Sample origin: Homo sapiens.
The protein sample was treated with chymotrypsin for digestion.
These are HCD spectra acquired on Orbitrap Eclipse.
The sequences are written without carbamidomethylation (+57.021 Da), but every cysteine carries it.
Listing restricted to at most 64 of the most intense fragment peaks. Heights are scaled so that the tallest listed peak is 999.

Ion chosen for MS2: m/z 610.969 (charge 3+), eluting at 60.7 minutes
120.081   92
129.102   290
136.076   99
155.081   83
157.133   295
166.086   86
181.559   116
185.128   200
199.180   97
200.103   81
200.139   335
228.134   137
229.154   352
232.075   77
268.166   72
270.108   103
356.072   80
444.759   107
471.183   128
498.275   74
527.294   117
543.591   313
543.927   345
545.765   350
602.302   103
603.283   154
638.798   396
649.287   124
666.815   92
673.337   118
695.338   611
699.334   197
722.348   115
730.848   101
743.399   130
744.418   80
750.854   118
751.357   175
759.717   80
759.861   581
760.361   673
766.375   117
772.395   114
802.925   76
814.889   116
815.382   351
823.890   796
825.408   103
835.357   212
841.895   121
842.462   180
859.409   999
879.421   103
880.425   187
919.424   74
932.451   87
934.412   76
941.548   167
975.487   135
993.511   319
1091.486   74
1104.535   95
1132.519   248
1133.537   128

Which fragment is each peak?
649.287 is y5+, 835.357 is y7+, 934.412 is y8+, 545.765 is y9++, 603.283 is y10++, 638.798 is y11++, 695.338 is y12++, 759.861 is y13++, 823.890 is y14++, 859.409 is y15++, 185.128 is b2+, 527.294 is b10++, 750.854 is y13-H2O++, 751.357 is y13-NH3++, 814.889 is y14-H2O++, 815.382 is y14-NH3++, 157.133 is a2+, 200.103 is internal AQ, 232.075 is internal AC, 760.361 is y13++ isotope

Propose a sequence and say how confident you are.
IAQELADRVGEGRACW (almost certain, 99%)